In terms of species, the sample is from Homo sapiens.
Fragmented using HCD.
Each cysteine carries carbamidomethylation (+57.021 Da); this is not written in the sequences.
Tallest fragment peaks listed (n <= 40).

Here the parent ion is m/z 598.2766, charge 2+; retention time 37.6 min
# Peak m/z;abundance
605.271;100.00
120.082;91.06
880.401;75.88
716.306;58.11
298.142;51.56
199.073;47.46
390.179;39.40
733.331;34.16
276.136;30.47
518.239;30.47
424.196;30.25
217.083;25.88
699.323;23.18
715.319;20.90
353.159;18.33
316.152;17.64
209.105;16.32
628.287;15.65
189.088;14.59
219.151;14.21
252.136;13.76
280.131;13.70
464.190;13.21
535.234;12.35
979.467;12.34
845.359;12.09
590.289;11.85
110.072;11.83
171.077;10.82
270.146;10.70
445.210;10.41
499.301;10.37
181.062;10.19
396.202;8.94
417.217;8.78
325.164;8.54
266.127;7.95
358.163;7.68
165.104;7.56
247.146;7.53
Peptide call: ESVFQSGAHAY
Certainty: confident, 99%
Modifications: none
Theoretical neutral mass: 1194.5306 Da
Precursor mass error: +6.8 ppm
Backbone bonds with an ion: 6 of 10
Species: Homo sapiens
Precursor neutral mass: 1194.539 Da
Order taken from the database: E1-S2, G7-A8, H9-Y11
Ion assignments: 110.072 Imm-H, 120.082 Imm-F, 189.088 a2, 199.073 b2-H2O, 209.105 internal AH, 217.083 b2, 219.151 internal VF-CO, 247.146 internal VF, 266.127 internal GAH, 276.136 internal FQ, 298.142 b3-H2O, 316.152 b3, 353.159 internal SGAH, 358.163 y7-H2O(2+), 390.179 y3, 445.210 b4-H2O, 518.239 y5, 605.271 y6, 715.319 y7-H2O, 716.306 y7-NH3, 733.331 y7, 880.401 y8, 979.467 y9